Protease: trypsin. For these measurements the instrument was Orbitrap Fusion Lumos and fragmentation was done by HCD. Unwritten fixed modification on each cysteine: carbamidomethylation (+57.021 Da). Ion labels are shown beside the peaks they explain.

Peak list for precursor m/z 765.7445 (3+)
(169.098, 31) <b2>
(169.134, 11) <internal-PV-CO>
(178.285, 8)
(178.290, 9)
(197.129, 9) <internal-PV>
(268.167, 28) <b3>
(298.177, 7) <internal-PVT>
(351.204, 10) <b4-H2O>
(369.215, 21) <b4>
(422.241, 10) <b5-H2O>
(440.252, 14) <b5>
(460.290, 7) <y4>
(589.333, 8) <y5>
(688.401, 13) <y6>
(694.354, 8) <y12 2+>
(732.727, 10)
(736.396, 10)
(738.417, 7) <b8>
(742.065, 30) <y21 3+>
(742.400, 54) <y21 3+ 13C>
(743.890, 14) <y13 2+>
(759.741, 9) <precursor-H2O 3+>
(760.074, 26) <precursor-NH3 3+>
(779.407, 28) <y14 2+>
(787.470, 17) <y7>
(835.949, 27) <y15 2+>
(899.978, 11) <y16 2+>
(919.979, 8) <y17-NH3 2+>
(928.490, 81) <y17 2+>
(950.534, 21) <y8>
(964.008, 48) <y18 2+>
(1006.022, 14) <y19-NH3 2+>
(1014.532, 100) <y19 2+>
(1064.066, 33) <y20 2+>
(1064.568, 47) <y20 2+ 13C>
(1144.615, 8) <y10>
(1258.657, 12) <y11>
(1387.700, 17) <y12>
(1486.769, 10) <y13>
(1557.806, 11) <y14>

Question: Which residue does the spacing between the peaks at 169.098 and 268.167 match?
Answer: The residue mass of valine (V) is 99.068, which matches the gap of 99.069.

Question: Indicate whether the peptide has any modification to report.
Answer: No, none.

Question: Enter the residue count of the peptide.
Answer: Length: 22 residues.

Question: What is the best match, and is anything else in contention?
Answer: APVTAGQLAVENGHYVVETLAR, confident